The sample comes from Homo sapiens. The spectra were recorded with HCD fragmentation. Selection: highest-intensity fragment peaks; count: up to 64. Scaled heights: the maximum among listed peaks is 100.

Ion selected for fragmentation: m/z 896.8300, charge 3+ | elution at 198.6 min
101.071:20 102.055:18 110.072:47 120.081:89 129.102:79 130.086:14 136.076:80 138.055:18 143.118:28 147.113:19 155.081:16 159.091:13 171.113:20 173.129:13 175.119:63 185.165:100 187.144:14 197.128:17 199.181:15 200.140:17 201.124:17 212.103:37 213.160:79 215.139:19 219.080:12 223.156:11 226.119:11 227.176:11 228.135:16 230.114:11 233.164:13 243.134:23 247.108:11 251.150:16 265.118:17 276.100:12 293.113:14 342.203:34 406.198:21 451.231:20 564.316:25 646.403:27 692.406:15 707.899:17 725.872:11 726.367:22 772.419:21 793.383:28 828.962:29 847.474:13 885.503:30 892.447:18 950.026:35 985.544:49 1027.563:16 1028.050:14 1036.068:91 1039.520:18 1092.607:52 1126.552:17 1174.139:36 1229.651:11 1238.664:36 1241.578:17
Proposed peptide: VLEYLTAEILELAGNAARDNKKTR
Match confidence: 99%
Also possible: none in contention
Formula: C117H198N34O38
Calculated mass: 2687.4606 Da
Precursor mass error: +2.8 ppm
Intensity explained: 56%
Bonds covered: 12 of 23
Neutral mass: 2687.468 Da
Assignments:
- y1, 175.12
- y5, 646.40
- y13(2+), 707.90
- y14(2+), 772.42
- y15(2+), 828.96
- y16(2+), 885.50
- y17(2+), 950.03
- y18(2+), 985.54
- y19(2+), 1036.07
- y20(2+), 1092.61
- y21(2+), 1174.14
- y22(2+), 1238.66
- b2, 213.16
- b3, 342.20
- y19-NH3(2+), 1027.56
- y22-H2O(2+), 1229.65
- a2, 185.17
- internal LT-CO, 187.14
- internal LT-H2O, 197.13
- internal IL-CO, 199.18
- internal LT, 215.14
- internal IL, 227.18
- internal LE, 243.13
- internal EY-CO, 265.12
- internal EY, 293.11
- internal LEY, 406.20
- Imm-E, 102.06
- Imm-Y, 136.08